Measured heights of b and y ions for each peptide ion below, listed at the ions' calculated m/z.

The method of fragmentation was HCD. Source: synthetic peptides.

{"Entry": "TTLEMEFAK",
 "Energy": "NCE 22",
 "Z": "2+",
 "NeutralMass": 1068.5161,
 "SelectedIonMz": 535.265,
 "mz": [147.113, 203.103, 218.150, 316.187, 365.218, 434.218, 445.229, 484.742, 494.261, 576.270, 625.301, 705.312, 754.344, 852.381, 867.428, 923.418, 968.476],
 "height": [3.80, 62.55, 2.58, 3.17, 4.21, 22.50, 6.38, 8.88, 5.94, 1.09, 21.36, 0.73, 44.07, 0.54, 100.00, 0.62, 6.17],
 "ion": ["y1", "b2", "y2", "b3", "y3", "y7²⁺", "b4", "y8²⁺", "y4", "b5", "y5", "b6", "y6", "b7", "y7", "b8", "y8"]}

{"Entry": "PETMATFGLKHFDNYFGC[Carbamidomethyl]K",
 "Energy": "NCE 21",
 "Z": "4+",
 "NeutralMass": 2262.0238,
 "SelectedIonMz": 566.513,
 "mz": [147.113, 227.103, 256.120, 307.143, 328.150, 364.165, 454.229, 459.191, 492.571, 495.903, 511.233, 525.721, 530.228, 530.585, 538.776, 544.926, 578.608, 584.940, 602.287, 607.305, 631.276, 633.963, 645.968, 658.298, 679.650, 714.840, 722.664, 738.353, 743.351, 788.340, 795.375, 816.885, 867.409, 876.906, 902.927, 903.367],
 "height": [5.44, 33.76, 11.74, 4.56, 7.67, 35.23, 6.79, 9.18, 77.93, 17.65, 93.51, 19.78, 27.42, 39.23, 48.51, 41.89, 22.28, 47.78, 9.87, 29.05, 28.74, 9.29, 12.94, 17.52, 100.00, 10.42, 36.50, 14.45, 76.61, 32.69, 13.77, 36.99, 11.11, 9.03, 10.60, 11.52],
 "ion": ["y1", "b2", "y4²⁺", "y2", "b3", "y3", "b12³⁺", "b4", "b13³⁺", "y12³⁺", "y4", "y8²⁺", "b5", "b14³⁺", "b10²⁺", "y13³⁺", "y14³⁺", "b15³⁺", "y15³⁺", "b11²⁺", "b6", "b16³⁺", "y16³⁺", "y10²⁺", "y17³⁺", "y11²⁺", "y18³⁺", "b13²⁺", "y12²⁺", "y6", "b14²⁺", "y13²⁺", "y14²⁺", "b15²⁺", "y15²⁺", "y7"]}

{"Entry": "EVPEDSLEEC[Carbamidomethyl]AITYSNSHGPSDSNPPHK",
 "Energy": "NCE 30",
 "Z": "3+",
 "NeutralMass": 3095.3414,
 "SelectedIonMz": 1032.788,
 "mz": [229.118, 284.172, 381.224, 478.277, 586.776, 679.352, 730.829, 812.361, 862.885, 919.427, 954.945, 978.464, 1034.961, 1035.485, 1099.482, 1164.003, 1172.544, 1220.545, 1264.061, 1321.575, 1386.096, 1434.622],
 "height": [7.76, 8.70, 20.55, 72.40, 7.19, 31.05, 11.48, 28.55, 55.68, 28.66, 25.10, 27.12, 36.71, 100.00, 42.11, 34.16, 10.14, 27.19, 17.76, 26.44, 11.26, 18.07],
 "ion": ["b2", "y2", "y3", "y4", "y11²⁺", "y6", "y14²⁺", "y15²⁺", "y16²⁺", "y17²⁺", "y18²⁺", "y9", "y19²⁺", "y10", "y20²⁺", "y21²⁺", "y11", "y22²⁺", "y23²⁺", "y24²⁺", "y25²⁺", "y26²⁺"]}

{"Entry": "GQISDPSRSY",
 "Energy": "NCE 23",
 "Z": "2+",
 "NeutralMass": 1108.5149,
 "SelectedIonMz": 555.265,
 "mz": [182.081, 186.087, 269.113, 299.171, 305.153, 362.667, 386.203, 406.183, 421.212, 425.214, 462.725, 464.728, 501.230, 512.246, 526.754, 598.283, 609.299, 685.315, 724.326, 811.358, 841.416, 924.442, 928.448],
 "height": [2.78, 95.46, 6.65, 34.86, 0.54, 0.64, 10.06, 0.31, 1.12, 1.28, 16.59, 1.95, 12.65, 1.71, 1.55, 0.43, 64.60, 0.54, 27.37, 100.00, 5.44, 55.57, 2.70],
 "ion": ["y1", "b2", "y2", "b3", "y5²⁺", "y6²⁺", "b4", "y7²⁺", "b8²⁺", "y3", "y8²⁺", "b9²⁺", "b5", "y4", "y9²⁺", "b6", "y5", "b7", "y6", "y7", "b8", "y8", "b9"]}